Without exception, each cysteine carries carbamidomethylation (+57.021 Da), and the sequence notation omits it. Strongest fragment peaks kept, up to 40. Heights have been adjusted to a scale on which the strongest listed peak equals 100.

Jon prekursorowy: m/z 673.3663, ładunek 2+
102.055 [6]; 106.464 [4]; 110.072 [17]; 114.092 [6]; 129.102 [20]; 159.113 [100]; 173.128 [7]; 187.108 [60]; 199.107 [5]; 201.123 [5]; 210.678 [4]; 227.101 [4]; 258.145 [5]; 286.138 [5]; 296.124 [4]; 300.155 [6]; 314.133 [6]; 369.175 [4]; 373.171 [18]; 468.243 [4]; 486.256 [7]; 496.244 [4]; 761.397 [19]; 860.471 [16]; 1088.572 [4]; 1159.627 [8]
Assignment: SVADIVSPESLTK
Probability correct: 90%
Molecular formula: C58H100N14O22
Theoretical neutral mass: 1344.7137 Da
Intensity explained: 88%
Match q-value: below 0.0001
Order not shown by the fragments: S1-V2, S7-K13
Interpreted peaks:
761.40: y7
860.47: y8
1159.63: y11
187.11: b2
258.15: b3
373.17: b4
486.26: b5
129.10: y1-H2O
468.24: b5-H2O
159.11: a2
173.13: internal SL-CO
199.11: internal PE-CO
201.12: internal SL
227.10: internal PE
286.14: internal VAD
296.12: internal SPE-H2O
300.16: internal ADI
314.13: internal SPE
102.06: imm(E)

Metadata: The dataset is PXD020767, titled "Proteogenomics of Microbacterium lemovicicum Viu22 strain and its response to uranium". Organism(s): Microbacterium sp. LEw-1055. Sample details: strain: Viu22. Proteolysis: trypsin. Source instrument: Q Exactive HF.